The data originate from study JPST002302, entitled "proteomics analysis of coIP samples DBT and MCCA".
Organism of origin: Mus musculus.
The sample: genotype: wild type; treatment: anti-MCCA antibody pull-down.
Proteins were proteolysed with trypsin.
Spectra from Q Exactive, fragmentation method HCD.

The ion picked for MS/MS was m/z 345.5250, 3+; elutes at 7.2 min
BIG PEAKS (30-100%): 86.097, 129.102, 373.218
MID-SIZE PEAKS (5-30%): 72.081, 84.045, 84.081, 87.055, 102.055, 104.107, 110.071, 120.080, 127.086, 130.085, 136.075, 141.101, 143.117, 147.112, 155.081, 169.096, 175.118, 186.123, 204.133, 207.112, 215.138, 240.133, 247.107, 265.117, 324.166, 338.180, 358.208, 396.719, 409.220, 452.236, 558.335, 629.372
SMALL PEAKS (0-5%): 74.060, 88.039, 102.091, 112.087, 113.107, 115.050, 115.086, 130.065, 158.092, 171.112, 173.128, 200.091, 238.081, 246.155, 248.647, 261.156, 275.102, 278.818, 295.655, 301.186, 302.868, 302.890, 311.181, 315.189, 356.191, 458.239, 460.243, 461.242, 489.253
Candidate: IEYAK[Carbamidomethyl]PTR
Match probability: 0.90
Mods: carbamidomethylation on K5 | Calculated monoisotopic mass: 1033.5556 Da | Bonds covered: 6 of 7 | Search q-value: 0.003 | Source protein: Heterogeneous nuclear ribonucleoprotein L (Hnrnpl, Q8R081) | Species: Mus musculus | Observed mass: 1033.553 Da | Order taken from the database: P6-T7
Explained peaks: 86.097: immonium L/I, 373.218: y(3), 175.118: y(1), 136.075: immonium Y, 629.372: y(5), 84.045: immonium E-H2O, 215.138: a(2), 558.335: y(4), 452.236: y(7)-H2O 2+, 396.719: y(6) 2+, 102.055: immonium E, 158.092: y(1)-NH3, 112.087: immonium R-NH3, 315.189: y(5) 2+, 461.242: y(7) 2+, 356.191: y(3)-NH3, 74.060: immonium T